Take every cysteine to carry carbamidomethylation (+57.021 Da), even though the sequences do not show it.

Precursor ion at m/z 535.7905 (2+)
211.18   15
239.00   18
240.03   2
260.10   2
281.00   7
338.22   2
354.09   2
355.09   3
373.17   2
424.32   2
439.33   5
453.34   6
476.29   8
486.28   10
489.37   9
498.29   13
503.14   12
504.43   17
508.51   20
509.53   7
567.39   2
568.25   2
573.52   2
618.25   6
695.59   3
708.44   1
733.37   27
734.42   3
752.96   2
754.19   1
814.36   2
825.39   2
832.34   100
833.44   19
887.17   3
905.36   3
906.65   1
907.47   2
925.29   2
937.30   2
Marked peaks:
503.14,y5
618.25,y6
733.37,y7
832.34,y8
239.00,b2
338.22,b3
453.34,b4
568.25,b5
825.39,b8
486.28,y5-NH3
814.36,y8-H2O
211.18,a2
734.42,y7 M+1
833.44,y8 M+1
Putative IDs:
1) (+26)-VLVDDEGAVK (prob. 0.55)

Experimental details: The sample material stems from Bacillus subtilis subsp. subtilis str. 168. Sample details: strain: 168; material: cells; medium: LB; extract: anti-FLAG affinity pull-down, in-gel tryptic digest. enzyme=trypsin. The instrument used was Q Exactive Plus. Low-resolution MS/MS; allow 0.5 m/z on fragment masses.